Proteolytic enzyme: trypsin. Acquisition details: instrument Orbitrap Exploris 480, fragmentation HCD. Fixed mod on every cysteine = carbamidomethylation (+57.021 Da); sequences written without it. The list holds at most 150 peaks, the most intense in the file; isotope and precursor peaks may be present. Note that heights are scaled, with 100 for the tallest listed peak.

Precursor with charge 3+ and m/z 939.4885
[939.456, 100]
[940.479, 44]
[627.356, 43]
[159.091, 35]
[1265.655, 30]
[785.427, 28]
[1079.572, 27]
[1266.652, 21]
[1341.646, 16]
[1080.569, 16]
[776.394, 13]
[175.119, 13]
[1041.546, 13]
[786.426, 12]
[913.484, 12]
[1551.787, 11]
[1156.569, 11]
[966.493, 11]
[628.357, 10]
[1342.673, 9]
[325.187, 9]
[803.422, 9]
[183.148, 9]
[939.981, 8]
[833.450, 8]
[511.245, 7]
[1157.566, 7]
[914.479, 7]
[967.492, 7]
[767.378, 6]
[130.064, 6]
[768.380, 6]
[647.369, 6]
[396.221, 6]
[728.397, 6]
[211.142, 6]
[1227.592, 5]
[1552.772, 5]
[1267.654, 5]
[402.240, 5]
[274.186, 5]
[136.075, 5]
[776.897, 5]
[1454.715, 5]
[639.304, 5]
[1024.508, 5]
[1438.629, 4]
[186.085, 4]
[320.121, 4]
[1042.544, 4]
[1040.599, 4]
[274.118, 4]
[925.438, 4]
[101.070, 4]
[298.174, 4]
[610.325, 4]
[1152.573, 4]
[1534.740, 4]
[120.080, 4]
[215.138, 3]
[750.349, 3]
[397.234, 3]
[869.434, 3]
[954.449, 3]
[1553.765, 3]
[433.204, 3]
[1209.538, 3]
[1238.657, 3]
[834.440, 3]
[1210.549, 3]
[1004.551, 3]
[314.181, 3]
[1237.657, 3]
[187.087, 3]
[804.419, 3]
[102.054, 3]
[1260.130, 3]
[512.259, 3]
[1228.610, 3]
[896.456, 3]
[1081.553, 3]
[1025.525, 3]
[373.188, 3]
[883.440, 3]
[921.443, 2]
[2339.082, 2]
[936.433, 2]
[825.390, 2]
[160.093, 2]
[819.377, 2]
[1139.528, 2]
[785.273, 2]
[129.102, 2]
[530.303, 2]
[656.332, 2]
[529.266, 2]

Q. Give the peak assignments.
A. y1 at 175.119; y2 at 274.186; y3 at 402.240; y4 at 530.303; y5 at 627.356; y5 2+ at 314.181; y6 at 728.397; y7 at 785.427; y8 at 913.484; y9 at 1041.546; y10 at 1156.569; y11 at 1227.592; y12 at 1341.646; y13 at 1454.715; y14 at 1551.787; y14 2+ at 776.394; y15 2+ at 869.434; b3 at 320.121; b4 at 433.204; b7 at 803.422; b8 at 966.493; b9 at 1079.572; b10 at 1265.655; y5-NH3 at 610.325; y8-NH3 at 896.456; y9-NH3 at 1024.508; y9-H2O 2+ at 512.259; y10-NH3 at 1139.528; y14-NH3 at 1534.740; y14-H2O 2+ at 767.378; y23-NH3 2+ at 1342.673; a10 at 1237.657; PI-CO internal at 183.148; NA internal at 186.085; PI internal at 211.142; PIN internal at 325.187; PINA internal at 396.221; PINADQ internal at 639.304; Q immonium at 101.070; E immonium at 102.054; F immonium at 120.080; Y immonium at 136.075; W immonium at 159.091; W immonium iso1 at 160.093; y5 iso1 at 628.357; y14 2+ iso1 at 776.897; y7 iso1 at 786.426; b7 iso1 at 804.419; b8 iso1 at 967.492; y9 iso1 at 1042.544; b9 iso1 at 1080.569; y10 iso1 at 1157.566; a10 iso1 at 1238.657; b10 iso1 at 1266.652; b10 iso2 at 1267.654

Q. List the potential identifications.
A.
  DFGLKELYLWPINADQQGTPQQVR (high, 99%)

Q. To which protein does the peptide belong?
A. Substrate-binding Fur regulated salmonella iron ABC transporter (sitA, Q1MCF7, Rhizobium johnstonii), residues 211 to 234 (other genes whose proteins hold it: 7).

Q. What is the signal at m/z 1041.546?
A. The m/z 1041.546 peak is y9, meaning the last 9 residues (QQGTPQQVR), charge 1+.